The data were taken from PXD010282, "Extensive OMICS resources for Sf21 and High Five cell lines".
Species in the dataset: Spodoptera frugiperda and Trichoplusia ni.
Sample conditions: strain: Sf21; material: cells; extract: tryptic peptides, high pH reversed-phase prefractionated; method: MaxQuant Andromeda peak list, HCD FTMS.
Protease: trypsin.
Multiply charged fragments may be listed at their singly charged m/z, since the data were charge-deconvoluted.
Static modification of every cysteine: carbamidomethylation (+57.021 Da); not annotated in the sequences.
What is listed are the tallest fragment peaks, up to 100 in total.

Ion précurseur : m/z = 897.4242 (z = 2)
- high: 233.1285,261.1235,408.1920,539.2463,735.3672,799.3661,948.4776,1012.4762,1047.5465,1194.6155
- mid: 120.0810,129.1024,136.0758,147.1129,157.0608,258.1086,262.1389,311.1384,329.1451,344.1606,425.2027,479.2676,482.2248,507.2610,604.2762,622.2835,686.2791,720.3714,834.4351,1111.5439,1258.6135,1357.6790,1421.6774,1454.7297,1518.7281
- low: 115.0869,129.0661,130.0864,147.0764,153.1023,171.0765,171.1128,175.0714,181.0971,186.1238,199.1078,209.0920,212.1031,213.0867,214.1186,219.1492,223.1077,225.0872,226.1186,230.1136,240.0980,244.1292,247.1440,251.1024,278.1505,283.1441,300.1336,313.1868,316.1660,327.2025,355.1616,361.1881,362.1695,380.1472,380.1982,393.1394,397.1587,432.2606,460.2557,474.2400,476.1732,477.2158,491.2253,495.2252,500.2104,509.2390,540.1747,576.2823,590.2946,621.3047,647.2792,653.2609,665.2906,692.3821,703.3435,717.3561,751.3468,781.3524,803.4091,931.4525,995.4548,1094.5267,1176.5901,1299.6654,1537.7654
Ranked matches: {"SSTPYFVNVLM[+15.9949]GGYDK": 0.99}
Modified residues: oxidation on M11
Precursor error: -0.2 ppm
Share of listed intensity explained: 65%
Residues whose order the peaks leave open: N8-V9
Peak assignments: 147.1129 y1+; 262.1389 y2+; 425.2027 y3+; 482.2248 y4+; 539.2463 y5+; 686.2791 y6+; 799.3661 y7+; 1012.4762 y9+; 1111.5439 y10+; 1258.6135 y11+; 1421.6774 y12+; 1518.7281 y13+; 175.0714 b2+; 129.1024 y1-H2O+; 130.0864 y1-NH3+; 244.1292 y2-H2O+; 622.2835 y6-CH4SO+; 735.3672 y7-CH4SO+; 781.3524 y7-H2O+; 834.4351 y8-CH4SO+; 948.4776 y9-CH4SO+; 995.4548 y9-NH3+; 1047.5465 y10-CH4SO+; 1094.5267 y10-NH3+; 1194.6155 y11-CH4SO+; 1357.6790 y12-CH4SO+; 1454.7297 y13-CH4SO+; 157.0608 b2-H2O+; 258.1086 b3-H2O+; 355.1616 b4-H2O+; 665.2906 b6-H2O+; 147.0764 a2+; 313.1868 VNV internal; 327.2025 NVL internal; 344.1606 TPY-H2O internal; 361.1881 FVN internal; 362.1695 TPY internal; 393.1394 GGYD internal; 408.1920 PYF internal; 460.2557 FVNV internal; 474.2400 NVLM[+15.9949] internal; 507.2610 PYFV internal; 509.2390 TPYF internal; 621.3047 PYFVN internal; 720.3714 PYFVNV internal; 120.0810 imm. F; 136.0758 imm. Y